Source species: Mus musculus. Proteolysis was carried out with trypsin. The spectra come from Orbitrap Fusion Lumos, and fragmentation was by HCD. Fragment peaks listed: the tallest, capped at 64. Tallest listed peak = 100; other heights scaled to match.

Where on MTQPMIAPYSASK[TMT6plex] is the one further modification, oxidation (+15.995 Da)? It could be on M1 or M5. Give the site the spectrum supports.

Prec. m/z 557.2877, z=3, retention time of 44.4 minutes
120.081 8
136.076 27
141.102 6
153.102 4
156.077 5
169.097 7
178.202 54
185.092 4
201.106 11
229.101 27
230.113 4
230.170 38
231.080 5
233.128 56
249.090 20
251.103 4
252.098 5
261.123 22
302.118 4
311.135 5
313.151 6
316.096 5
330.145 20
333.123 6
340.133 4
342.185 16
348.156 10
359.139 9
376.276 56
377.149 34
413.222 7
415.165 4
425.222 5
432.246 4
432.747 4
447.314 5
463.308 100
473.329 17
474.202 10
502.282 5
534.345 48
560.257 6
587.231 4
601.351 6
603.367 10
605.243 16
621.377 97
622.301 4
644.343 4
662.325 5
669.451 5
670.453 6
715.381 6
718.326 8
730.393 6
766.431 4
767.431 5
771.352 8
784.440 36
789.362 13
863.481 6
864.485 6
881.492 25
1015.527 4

The observation of b2 at 249.090, b3 at 377.149 and b4 at 474.202 is consistent with M1 and inconsistent with M5. M1 bears the modification, and the peptide is M[Oxidation]TQPMIAPYSASK[TMT6plex].

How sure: confident, 99%
Explained peaks: 376.276 y1, 463.308 y2, 534.345 y3, 621.377 y4, 784.440 y5, 881.492 y6, 249.090 b2, 377.149 b3, 474.202 b4, 605.243 b5, 718.326 b6, 789.362 b7, 603.367 y4-H2O, 766.431 y5-H2O, 863.481 y6-H2O, 432.246 y6-H2O^2+, 185.092 b2-CH4SO, 231.080 b2-H2O, 313.151 b3-CH4SO, 359.139 b3-H2O, 587.231 b5-H2O, 771.352 b7-H2O, 141.102 int AP-CO, 169.097 int AP, 201.106 int PM-CO, 229.101 int PM, 230.113 int TQ, 233.128 int PY-CO, 251.103 int YS, 261.123 int PY, 330.145 int PYS-H2O, 342.185 int PMI, 348.156 int PYS, 413.222 int PMIA, 136.076 imm Y, 230.170 whole tag, 432.747 y6-H2O^2+ isotope, 864.485 y6-H2O isotope